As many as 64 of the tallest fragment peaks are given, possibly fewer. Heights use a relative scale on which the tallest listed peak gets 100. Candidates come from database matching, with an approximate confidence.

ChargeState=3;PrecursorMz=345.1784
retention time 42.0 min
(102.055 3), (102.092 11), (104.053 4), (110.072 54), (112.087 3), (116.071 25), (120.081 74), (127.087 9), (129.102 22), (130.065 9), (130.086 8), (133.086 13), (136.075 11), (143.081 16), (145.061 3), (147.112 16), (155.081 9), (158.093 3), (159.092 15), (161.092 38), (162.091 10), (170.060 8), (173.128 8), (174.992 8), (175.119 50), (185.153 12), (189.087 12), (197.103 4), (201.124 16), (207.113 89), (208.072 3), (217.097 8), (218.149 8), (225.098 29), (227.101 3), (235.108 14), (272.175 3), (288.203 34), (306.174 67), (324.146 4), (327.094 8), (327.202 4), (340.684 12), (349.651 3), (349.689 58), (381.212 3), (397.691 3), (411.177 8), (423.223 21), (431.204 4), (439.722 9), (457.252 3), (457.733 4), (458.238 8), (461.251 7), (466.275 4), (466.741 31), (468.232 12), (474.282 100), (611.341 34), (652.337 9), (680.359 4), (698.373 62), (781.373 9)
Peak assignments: 110.072 -> H immonium | 112.087 -> R-NH3 immonium | 120.081 -> F immonium | 158.093 -> y(1)-NH3+ | 159.092 -> W immonium | 161.092 -> a(2)+ | 175.119 -> y(1)+ | 189.087 -> b(2)+ | 197.103 -> internal SH-CO | 207.113 -> internal SF-CO | 217.097 -> internal SF-H2O | 225.098 -> internal SH | 235.108 -> internal SF | 288.203 -> y(2)+ | 306.174 -> y(4)++ | 324.146 -> internal HW | 340.684 -> y(5)-H2O++ | 349.689 -> y(5)++ | 411.177 -> internal SHW | 423.223 -> y(6)++ | 457.252 -> y(3)-NH3+ | 457.733 -> y(7)-H2O++ | 466.741 -> y(7)++ | 474.282 -> y(3)+ | 611.341 -> y(4)+ | 680.359 -> y(5)-H2O+ | 698.373 -> y(5)+
Ranking:
1) TSFSHWLR (confidence 0.99)
PTMs: none
Chemical formula: C48H68N14O12
Monoisotopic mass: 1032.5141 Da
Precursor mass error: -0.7 ppm
Intensity explained: 72%
From protein: Dynein axonemal heavy chain 1 (DNAH1, Q9P2D7)
Residues: 2125-2132
Protein's organism: Homo sapiens
Observed mass: 1032.513 Da

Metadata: The material is from Homo sapiens. The sample: material: ejaculated spermatozoa. The digest was prepared with trypsin. Fragmentation type: HCD.